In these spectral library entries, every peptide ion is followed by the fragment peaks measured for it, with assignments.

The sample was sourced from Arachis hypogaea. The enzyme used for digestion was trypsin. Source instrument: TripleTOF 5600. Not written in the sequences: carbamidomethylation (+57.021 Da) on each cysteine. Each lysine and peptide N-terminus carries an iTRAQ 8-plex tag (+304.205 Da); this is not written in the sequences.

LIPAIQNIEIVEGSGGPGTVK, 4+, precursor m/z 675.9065
130.061 5
136.069 5
141.095 9
143.096 17
145.101 13
147.105 12
155.077 6
159.087 22
169.092 11
200.133 6
201.120 7
201.178 21
203.181 10
215.136 11
219.191 23
221.190 8
228.131 9
229.114 7
238.115 9
243.109 7 internal QN
243.129 8
255.087 11
259.087 7
304.222 6
305.209 16
357.176 6
390.300 10 a1
410.243 8 internal PAIQ
418.292 76 b1
418.316 7
419.260 5
434.255 14
451.318 51 y1
452.310 5
452.336 6
503.389 6 a2
524.294 6
531.384 100 b2
532.347 9
538.352 25
550.390 21 y2
578.312 6
628.428 5 b3
635.341 12
637.421 12
651.446 7 y3
699.464 28 b4
699.487 20
708.467 6 y4
754.388 5
754.427 11
766.411 5
782.406 36
787.492 7 y5-H2O
805.517 13 y5
812.564 11 b5
812.594 5
940.611 6 b6
968.467 8
968.497 10
1054.671 5 b7
1054.713 6
1115.538 5
1115.578 6
Confidence: 90%
Could also be: LIPAIQSIEIVEGNGGPGTVK (10%)

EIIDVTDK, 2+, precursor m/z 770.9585
139.084 7
141.093 9
143.095 11
145.093 8
145.102 8
147.102 10
161.108 6
175.118 8
201.177 48
203.180 21
205.186 7
219.189 31
221.190 7
223.198 7
272.165 10
305.206 11
305.220 7
406.260 8 a1
434.249 73 b1
434.269 23
451.301 10
451.318 25 y1
451.336 7
519.348 10 a2
547.326 21
547.347 18 b2
566.359 6
606.359 11
608.836 5
660.409 13
660.438 7
667.399 12 y3
706.061 14
706.406 5
738.722 6
755.919 8
756.407 7
766.442 13
775.452 25 b4
775.472 17
848.485 5
849.519 8
874.543 6
875.520 5
882.492 9
986.555 6
995.580 6
1004.595 9
1090.577 12 b7
1090.634 9 y7-NH3
1092.626 5
1107.641 6 y7
1107.701 7
1108.618 7
1236.711 27
1236.766 7
1237.689 6
1237.750 5
1238.710 7
1322.746 12
1398.830 10
1540.928 100
1541.862 21
2117.140 13
Confidence: 90%